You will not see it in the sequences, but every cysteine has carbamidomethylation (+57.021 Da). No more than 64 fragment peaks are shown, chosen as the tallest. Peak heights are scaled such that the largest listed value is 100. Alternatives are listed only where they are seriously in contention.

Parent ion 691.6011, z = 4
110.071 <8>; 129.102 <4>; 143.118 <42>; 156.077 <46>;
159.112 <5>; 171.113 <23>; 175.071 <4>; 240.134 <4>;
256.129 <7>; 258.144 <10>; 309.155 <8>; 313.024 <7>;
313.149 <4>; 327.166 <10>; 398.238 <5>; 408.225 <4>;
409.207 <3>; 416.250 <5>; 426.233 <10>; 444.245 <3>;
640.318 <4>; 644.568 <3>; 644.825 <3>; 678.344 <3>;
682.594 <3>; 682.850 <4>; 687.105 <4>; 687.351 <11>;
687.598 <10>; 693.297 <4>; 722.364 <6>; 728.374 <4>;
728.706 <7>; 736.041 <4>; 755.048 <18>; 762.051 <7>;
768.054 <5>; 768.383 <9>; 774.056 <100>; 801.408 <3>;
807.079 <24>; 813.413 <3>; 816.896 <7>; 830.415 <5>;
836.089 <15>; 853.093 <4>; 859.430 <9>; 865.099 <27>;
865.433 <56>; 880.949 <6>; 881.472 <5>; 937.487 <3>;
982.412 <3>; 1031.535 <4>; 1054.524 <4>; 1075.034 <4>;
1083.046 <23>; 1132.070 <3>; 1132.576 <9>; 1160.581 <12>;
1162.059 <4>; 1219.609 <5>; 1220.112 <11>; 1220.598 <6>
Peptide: GLSSVGGGSSTIKYTTTSSSSRKSYKH, probability 90%
Chemical formula: C116H191N35O43
Theoretical neutral mass: 2762.3835 Da
Residues the ladder does not order: G1-L2, G8-S9, S10-T11, Y14-K26
Marked peaks:
110.071 <8> (imm(H)); 129.102 <4> (?); 143.118 <42> (a2); 156.077 <46> (y1);
159.112 <5> (?); 171.113 <23> (b2); 175.071 <4> (internal-SS); 240.134 <4> (b3-H2O);
256.129 <7> (?); 258.144 <10> (b3); 309.155 <8> (?); 313.024 <7> (?);
313.149 <4> (?); 327.166 <10> (b4-H2O); 398.238 <5> (?); 408.225 <4> (?);
409.207 <3> (?); 416.250 <5> (a5); 426.233 <10> (b5-H2O); 444.245 <3> (b5);
640.318 <4> (?); 644.568 <3> (?); 644.825 <3> (?); 678.344 <3> (?);
682.594 <3> (?); 682.850 <4> (?); 687.105 <4> (precursor-H2O^4); 687.351 <11> (precursor-NH3^4);
687.598 <10> (precursor-NH3^4 M+1); 693.297 <4> (?); 722.364 <6> (?); 728.374 <4> (?);
728.706 <7> (?); 736.041 <4> (y20^3); 755.048 <18> (y21^3); 762.051 <7> (?);
768.054 <5> (?); 768.383 <9> (?); 774.056 <100> (y22^3); 801.408 <3> (?);
807.079 <24> (y23^3); 813.413 <3> (?); 816.896 <7> (y14^2); 830.415 <5> (?);
836.089 <15> (y24^3); 853.093 <4> (?); 859.430 <9> (?); 865.099 <27> (y25^3);
865.433 <56> (y25^3 M+1); 880.949 <6> (y15^2); 881.472 <5> (?); 937.487 <3> (y16^2);
982.412 <3> (?); 1031.535 <4> (y18^2); 1054.524 <4> (?); 1075.034 <4> (?);
1083.046 <23> (?); 1132.070 <3> (y21^2); 1132.576 <9> (?); 1160.581 <12> (y22^2);
1162.059 <4> (?); 1219.609 <5> (?); 1220.112 <11> (?); 1220.598 <6> (?)

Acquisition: The sample comes from Homo sapiens. Fragmentation = HCD.